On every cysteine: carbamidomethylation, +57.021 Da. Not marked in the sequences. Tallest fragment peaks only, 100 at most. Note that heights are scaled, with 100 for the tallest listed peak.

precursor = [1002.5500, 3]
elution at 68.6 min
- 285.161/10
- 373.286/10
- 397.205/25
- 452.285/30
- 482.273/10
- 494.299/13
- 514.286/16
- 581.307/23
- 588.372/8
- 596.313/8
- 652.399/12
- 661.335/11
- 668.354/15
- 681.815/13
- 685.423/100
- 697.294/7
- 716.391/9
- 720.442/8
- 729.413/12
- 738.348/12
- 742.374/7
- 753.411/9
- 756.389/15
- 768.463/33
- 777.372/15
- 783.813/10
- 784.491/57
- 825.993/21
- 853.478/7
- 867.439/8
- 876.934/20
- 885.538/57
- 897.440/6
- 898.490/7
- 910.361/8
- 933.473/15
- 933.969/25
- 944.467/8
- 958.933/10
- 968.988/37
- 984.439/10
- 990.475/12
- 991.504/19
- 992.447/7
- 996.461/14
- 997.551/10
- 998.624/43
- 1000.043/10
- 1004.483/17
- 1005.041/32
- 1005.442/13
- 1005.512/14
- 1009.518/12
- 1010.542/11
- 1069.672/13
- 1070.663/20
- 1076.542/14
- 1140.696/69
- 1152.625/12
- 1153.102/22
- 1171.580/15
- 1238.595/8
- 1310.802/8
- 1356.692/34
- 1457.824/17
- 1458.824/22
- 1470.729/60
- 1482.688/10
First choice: QLPISLTQECSVNPQGIAALTVPQSLIK
Confidence: confident, 99%
Elemental formula: C132H225N35O42S
Precursor error: +0.5 ppm
Explained intensity: 43%
Bond coverage: 14 of 27
Precursor neutral mass: 3004.628 Da
Fragment annotation: 373.29 [y3] | 588.37 [y5] | 685.42 [y6] | 784.49 [y7] | 885.54 [y8] | 998.62 [y9] | 1069.67 [y10] | 1140.70 [y11] | 1310.80 [y13] | 768.46 [y15²⁺] | 452.29 [b4] | 652.40 [b6] | 1010.54 [b9] | 1356.69 [b12] | 1470.73 [b13]

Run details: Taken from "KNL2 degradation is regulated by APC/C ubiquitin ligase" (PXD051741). In terms of species, the sample is from Arabidopsis thaliana. Sample details: extract: IgG bead affinity purification, in-gel tryptic digest. The protein sample was treated with trypsin for digestion. The mass spectrometer used for acquisition was maXis.